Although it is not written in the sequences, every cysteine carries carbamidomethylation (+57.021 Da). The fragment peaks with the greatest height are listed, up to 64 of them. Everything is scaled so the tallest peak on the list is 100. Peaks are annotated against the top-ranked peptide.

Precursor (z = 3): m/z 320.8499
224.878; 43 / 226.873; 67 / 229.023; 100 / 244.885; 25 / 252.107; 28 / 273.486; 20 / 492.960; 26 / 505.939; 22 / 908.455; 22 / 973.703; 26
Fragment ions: b2+ (252.107)
Interpretation: HNLIQHAK
Match confidence: toss-up
Observed mass: 959.528 Da

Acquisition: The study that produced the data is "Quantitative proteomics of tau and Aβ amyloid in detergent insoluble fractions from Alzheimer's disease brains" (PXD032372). Sample source (organism): Homo sapiens. Conditions of this sample: material: frontal cortex; clinical group: Alzheimer's disease. Digestion of the proteins employed trypsin. Instrument used: Orbitrap Eclipse. Fragmentation used: HCD.